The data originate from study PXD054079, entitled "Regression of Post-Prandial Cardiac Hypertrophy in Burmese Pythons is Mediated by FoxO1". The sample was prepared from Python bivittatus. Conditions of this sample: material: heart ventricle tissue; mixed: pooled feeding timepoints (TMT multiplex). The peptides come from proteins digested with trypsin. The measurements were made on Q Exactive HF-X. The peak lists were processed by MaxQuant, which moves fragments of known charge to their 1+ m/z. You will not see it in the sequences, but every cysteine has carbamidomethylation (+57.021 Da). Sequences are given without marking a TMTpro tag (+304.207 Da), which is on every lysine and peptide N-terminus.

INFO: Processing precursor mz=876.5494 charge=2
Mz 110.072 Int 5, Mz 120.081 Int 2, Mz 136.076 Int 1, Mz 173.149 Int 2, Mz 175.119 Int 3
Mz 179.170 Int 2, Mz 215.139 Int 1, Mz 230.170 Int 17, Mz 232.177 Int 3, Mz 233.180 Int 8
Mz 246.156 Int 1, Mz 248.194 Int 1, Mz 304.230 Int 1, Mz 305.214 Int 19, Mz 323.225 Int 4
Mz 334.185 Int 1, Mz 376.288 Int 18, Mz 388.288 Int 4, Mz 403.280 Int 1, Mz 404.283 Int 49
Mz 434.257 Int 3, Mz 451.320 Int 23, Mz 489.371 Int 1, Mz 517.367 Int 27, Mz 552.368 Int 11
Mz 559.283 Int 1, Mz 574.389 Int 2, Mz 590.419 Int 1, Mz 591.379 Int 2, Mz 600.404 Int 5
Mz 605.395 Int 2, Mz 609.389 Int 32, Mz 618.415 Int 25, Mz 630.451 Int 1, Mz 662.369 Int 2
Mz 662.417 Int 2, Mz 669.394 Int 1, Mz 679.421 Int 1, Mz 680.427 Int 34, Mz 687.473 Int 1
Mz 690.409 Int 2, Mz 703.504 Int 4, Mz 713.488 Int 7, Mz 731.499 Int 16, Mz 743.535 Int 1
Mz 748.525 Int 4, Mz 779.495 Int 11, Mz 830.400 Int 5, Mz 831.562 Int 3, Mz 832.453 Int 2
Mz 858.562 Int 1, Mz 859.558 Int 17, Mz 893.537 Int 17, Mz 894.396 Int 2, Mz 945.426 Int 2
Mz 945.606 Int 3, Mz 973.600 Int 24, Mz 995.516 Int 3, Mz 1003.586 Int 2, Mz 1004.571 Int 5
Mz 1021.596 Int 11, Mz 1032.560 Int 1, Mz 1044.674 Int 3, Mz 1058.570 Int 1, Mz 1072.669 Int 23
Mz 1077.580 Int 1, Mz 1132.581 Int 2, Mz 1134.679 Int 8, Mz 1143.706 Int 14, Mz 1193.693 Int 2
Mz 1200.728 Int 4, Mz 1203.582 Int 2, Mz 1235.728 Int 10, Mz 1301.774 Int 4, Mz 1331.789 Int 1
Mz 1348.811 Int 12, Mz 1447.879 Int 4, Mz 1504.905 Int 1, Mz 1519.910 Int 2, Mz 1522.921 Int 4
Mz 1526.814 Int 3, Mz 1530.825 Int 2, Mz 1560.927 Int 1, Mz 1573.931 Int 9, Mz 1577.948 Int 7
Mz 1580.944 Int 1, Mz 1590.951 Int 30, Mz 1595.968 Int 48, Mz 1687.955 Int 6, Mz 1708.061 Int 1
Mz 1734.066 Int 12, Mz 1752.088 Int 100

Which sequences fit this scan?
- VLTLQNVAGTK [near certain]

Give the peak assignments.
* 215.139 = int(LT)
* 305.214 = tag ion
* 376.288 = a1
* 404.283 = b1
* 451.320 = y1
* 489.371 = a2
* 517.367 = b2
* 552.368 = y2
* 590.419 = a3
* 591.379 = y3-H2O
* 600.404 = b3-H2O
* 609.389 = y3
* 618.415 = b3
* 662.417 = y4-H2O
* 680.427 = y4
* 703.504 = a4
* 713.488 = b4-H2O
* 731.499 = b4
* 779.495 = y5
* 831.562 = a5
* 859.558 = b5
* 893.537 = y6
* 945.606 = a6
* 973.600 = b6
* 1003.586 = y7-H2O
* 1004.571 = y7-NH3
* 1021.596 = y7
* 1044.674 = a7
* 1072.669 = b7
* 1134.679 = y8
* 1143.706 = b8
* 1200.728 = b9
* 1235.728 = y9
* 1301.774 = b10
* 1331.789 = y10-NH3
* 1348.811 = y10
* 1752.088 = precursor

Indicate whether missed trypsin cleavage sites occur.
There are none.